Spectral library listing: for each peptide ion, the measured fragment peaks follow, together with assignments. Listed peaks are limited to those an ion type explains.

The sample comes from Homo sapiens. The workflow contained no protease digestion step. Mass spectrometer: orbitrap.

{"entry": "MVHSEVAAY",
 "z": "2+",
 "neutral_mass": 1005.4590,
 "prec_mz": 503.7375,
 "peak_list": {"72.082": [238, "V immonium"], "110.072": [89, "H immonium"], "136.076": [491, "Y immonium"], "182.081": [999, "y1+"], "201.124": [158, "int. EV-CO"], "229.119": [79, "int. EV"], "253.119": [204, "y2+"], "368.176": [97, "b3+"], "566.240": [92, "b5-H2O+"], "584.250": [203, "b5+"], "683.320": [283, "b6+"], "736.345": [90, "b7-H2O+"], "754.355": [346, "b7+"], "825.390": [102, "b8+"]}}
Chance of being right: 0.99

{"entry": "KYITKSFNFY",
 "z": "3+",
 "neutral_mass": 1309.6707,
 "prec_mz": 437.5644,
 "peak_list": {"101.108": [27, "a1+"], "120.081": [882, "F immonium"], "136.076": [999, "Y immonium"], "182.082": [587, "y1+"], "207.113": [114, "int. SF-CO"], "235.108": [32, "int. SF"], "274.156": [36, "b2-H2O+"], "275.139": [27, "b2-NH3+"], "292.166": [65, "b2+"], "329.150": [37, "y2+"], "387.239": [50, "b3-H2O+"], "405.250": [121, "b3+"], "488.287": [55, "b4-H2O+"], "506.297": [94, "b4+"], "965.510": [63, "b8-NH3+"]}}
Chance of being right: 0.99

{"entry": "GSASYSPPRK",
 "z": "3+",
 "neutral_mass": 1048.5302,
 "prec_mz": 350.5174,
 "peak_list": {"74.061": [226, "y1++"], "84.082": [421, "K-NH3 immonium"], "129.103": [830, "y1-H2O+"], "136.076": [899, "Y immonium"], "145.061": [257, "b2+"], "400.268": [226, "y3+"], "497.321": [999, "y4+"], "584.354": [653, "y5+"], "747.416": [157, "y6+"], "834.448": [178, "y7+"]}}
Chance of being right: 0.99

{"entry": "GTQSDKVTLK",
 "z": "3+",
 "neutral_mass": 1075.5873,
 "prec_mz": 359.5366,
 "peak_list": {"84.045": [278, "Q-NH3 immonium"], "84.082": [654, "K-NH3 immonium"], "86.097": [359, "L/I immonium"], "101.072": [193, "Q immonium"], "129.103": [891, "y1-H2O+"], "130.087": [330, "y1-NH3+"], "141.066": [171, "b2-H2O+"], "147.113": [555, "y1+"], "159.077": [233, "b2+"], "260.197": [117, "y2+"], "361.245": [252, "y3+"], "450.761": [295, "y8-H2O++"], "460.313": [171, "y4+"], "703.435": [112, "y6+"], "790.469": [432, "y7+"], "901.503": [999, "y8-NH3+"]}}
Chance of being right: 0.99